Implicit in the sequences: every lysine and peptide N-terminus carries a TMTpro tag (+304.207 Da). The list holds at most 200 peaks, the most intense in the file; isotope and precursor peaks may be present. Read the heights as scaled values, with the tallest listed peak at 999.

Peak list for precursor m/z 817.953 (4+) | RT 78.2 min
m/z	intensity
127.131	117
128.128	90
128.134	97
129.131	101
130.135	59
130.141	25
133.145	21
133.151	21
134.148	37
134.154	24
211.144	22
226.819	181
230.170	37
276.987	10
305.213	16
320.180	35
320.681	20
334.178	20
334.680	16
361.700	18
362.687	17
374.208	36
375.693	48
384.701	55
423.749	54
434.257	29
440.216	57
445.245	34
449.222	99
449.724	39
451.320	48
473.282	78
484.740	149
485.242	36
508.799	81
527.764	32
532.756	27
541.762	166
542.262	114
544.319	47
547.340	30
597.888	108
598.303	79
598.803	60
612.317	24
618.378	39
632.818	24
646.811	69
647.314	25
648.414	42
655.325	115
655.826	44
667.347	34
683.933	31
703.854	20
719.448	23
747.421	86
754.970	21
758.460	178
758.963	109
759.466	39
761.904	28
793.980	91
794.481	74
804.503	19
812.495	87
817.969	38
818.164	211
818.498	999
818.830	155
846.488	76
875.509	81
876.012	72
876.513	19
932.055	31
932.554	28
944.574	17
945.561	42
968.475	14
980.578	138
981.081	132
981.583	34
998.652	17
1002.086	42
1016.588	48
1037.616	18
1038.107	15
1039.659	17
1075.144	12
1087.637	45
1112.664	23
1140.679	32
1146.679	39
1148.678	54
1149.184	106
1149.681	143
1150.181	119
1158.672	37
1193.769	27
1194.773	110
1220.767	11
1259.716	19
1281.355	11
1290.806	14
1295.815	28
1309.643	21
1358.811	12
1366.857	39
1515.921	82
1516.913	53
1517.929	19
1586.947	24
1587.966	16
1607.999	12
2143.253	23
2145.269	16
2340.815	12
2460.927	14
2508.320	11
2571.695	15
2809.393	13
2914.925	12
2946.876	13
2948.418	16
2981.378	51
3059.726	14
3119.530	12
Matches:
- AD[-18.0106]GHTEANLNPLYAPQAGELLSLKR (confidence 0.85)
Mods: dehydration on D2 | Formula: C133[13C]14H236N36[15N]4O43 | Explained intensity: 44% | Cleavages seen: 12 of 24 | Source protein: oxoglutarate dehydrogenase (succinyl-transferring) (sucA, Q6MJP2) | Residues: 65-89 | Protein's organism: Bdellovibrio bacteriovorus | Precursor neutral mass: 3267.783 Da
What each peak is:
m/z 127.131: reporter ion
m/z 128.128: reporter ion
m/z 128.134: reporter ion
m/z 129.131: reporter ion
m/z 130.135: reporter ion
m/z 130.141: reporter ion
m/z 133.145: reporter ion
m/z 133.151: reporter ion
m/z 134.148: reporter ion
m/z 134.154: reporter ion
m/z 211.144: internal-PL
m/z 305.213: intact tag
m/z 334.178: b4++
m/z 334.680: b4++ iso1
m/z 374.208: internal-PLY
m/z 375.693: b5-H2O++
m/z 384.701: b5++
m/z 440.216: b6-H2O++
m/z 445.245: internal-PLYA
m/z 449.222: b6++
m/z 449.724: b6++ iso1
m/z 484.740: b7++
m/z 485.242: b7++ iso1
m/z 532.756: b8-H2O++
m/z 541.762: b8++
m/z 542.262: b8++ iso1
m/z 598.303: b9++
m/z 598.803: b9++ iso1
m/z 646.811: b10-NH3++
m/z 647.314: b10-NH3++ iso1
m/z 655.325: b10++
m/z 655.826: b10++ iso1
m/z 667.347: b4+
m/z 703.854: b11++
m/z 758.460: y11++
m/z 758.963: y11++ iso1
m/z 759.466: y11++ iso2
m/z 793.980: y12++
m/z 794.481: y12++ iso1
m/z 875.509: y13++
m/z 876.012: y13++ iso1
m/z 876.513: y13++ iso2
m/z 932.055: y14++
m/z 932.554: y14++ iso1
m/z 968.475: b7+
m/z 980.578: y15++
m/z 981.081: y15++ iso1
m/z 981.583: y15++ iso2
m/z 1290.806: y9+
m/z 1309.643: b10+
m/z 1515.921: y11+
m/z 1516.913: y11+ iso1
m/z 1517.929: y11+ iso2
m/z 1586.947: y12+

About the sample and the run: Digestion protease: trypsin. Acquisition instrument: Orbitrap Fusion Lumos.